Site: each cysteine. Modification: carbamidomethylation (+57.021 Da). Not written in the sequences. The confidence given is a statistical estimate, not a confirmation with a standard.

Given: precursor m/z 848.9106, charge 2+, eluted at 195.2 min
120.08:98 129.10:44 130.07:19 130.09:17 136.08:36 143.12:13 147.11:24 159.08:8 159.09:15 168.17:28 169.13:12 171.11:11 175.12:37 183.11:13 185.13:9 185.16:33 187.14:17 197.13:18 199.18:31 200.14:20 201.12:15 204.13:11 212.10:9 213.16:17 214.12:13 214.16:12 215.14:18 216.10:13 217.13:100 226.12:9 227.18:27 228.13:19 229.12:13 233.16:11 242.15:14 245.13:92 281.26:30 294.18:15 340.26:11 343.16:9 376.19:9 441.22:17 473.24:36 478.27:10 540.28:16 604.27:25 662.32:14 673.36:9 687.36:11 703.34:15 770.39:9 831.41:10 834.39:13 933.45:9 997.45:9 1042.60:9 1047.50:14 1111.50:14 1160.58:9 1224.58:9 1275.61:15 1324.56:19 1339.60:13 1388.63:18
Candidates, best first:
1. PFIDLNYMVYM(ox)FK (0.99)
Mods: oxidation on M11
Monoisotopic mass: 1695.8041 Da
Bond coverage: 11 of 12
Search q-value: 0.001
Observed mass: 1695.807 Da
Termini: one end was not made by the enzyme
Fragment annotation: 147.11 y1, 294.18 y2, 441.22 y3, 604.27 y4, 703.34 y5, 834.39 y6, 997.45 y7, 1111.50 y8, 1224.58 y9, 1339.60 y10, 245.13 b2, 473.24 b4, 129.10 y1-H2O, 130.09 y1-NH3, 540.28 y4-CH4SO, 770.39 y6-CH4SO, 933.45 y7-CH4SO, 1047.50 y8-CH4SO, 1160.58 y9-CH4SO, 1275.61 y10-CH4SO, 217.13 a2, 200.14 internal-LN-CO, 201.12 internal-ID-CO, 228.13 internal-LN, 229.12 internal-ID, 343.16 internal-DLN, 376.19 internal-FID, 120.08 imm(F), 136.08 imm(Y)

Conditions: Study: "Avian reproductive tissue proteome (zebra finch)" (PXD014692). Biological source: Taeniopygia guttata. Conditions of this sample: run type: fraction series; extract: RIPA buffer protein extract, SDS-PAGE in-gel tryptic digest. The peptides result from digestion with trypsin. How were the spectra acquired? On Q Exactive, using HCD.